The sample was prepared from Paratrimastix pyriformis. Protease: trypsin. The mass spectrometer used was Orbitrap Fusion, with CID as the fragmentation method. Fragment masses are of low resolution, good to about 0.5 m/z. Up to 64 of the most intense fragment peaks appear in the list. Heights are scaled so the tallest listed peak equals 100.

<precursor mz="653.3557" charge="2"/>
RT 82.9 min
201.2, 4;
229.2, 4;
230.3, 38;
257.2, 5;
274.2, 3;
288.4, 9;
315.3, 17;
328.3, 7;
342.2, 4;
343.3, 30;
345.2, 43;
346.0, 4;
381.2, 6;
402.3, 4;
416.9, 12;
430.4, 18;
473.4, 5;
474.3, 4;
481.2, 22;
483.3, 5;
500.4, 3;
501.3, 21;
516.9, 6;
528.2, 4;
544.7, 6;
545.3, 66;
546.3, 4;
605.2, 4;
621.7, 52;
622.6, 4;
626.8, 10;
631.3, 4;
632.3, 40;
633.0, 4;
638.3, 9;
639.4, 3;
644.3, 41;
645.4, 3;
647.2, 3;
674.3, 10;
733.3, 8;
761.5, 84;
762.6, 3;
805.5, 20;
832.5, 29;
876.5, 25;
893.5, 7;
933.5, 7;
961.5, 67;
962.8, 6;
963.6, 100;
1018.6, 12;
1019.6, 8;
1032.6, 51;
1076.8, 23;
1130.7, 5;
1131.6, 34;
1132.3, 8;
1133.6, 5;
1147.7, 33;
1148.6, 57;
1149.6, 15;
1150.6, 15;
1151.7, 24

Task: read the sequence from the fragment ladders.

Neutral precursor mass: 1304.697 Da, from m/z 653.3557 at charge 2+.

The y-ion series, read from the C-terminus, with a start of 19.018 (water plus a proton):
y2 274.2: +255.2 = possibly R + V (order not shown)
y3 345.2: +71.0 = A
y4 474.3: +129.1 = E
y5 545.3: +71.0 = A
y6 674.3: +129.0 = E
y7 805.5: +131.2 = M
y8 876.5: +71.0 = A
y9 963.6: +87.1 = S
Delta (MH+ - last y): 342.1 = L/I with the terminal +229.16

b series, read from the N-terminus, beginning at a proton (1.007):
b1 343.3: +342.3 = L/I with the terminal +229.16
b2 430.4: +87.1 = S
b3 501.3: +70.9 = A
b4 632.3: +131.0 = M
b5 761.5: +129.2 = E
b6 832.5: +71.0 = A
b7 961.5: +129.0 = E
b8 1032.6: +71.1 = A
b9 1131.6: +99.0 = V
Mass difference, last b ion to MH+ minus H2O: 156.1 = R

(+229.16)-LSAMEAEAVR, calculated mass 1304.696 Da, is the peptide that was matched. The masses do not tell L from I, so that choice is not read from the ladders.

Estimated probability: 99%
Explained peaks:
257.2 → y(2)-NH3
274.2 → y(2)
315.3 → a(1)
328.3 → y(3)-NH3
343.3 → b(1)
345.2 → y(3)
402.3 → a(2)
430.4 → b(2)
473.4 → a(3)
474.3 → y(4)
483.3 → b(3)-H2O
501.3 → b(3)
545.3 → y(5)
546.3 → y(5) iso1
632.3 → b(4)
644.3 → precursor-H2O++
674.3 → y(6)
761.5 → b(5)
762.6 → b(5) iso1
805.5 → y(7)
832.5 → b(6)
876.5 → y(8)
933.5 → a(7)
961.5 → b(7)
963.6 → y(9)
1032.6 → b(8)
1131.6 → b(9)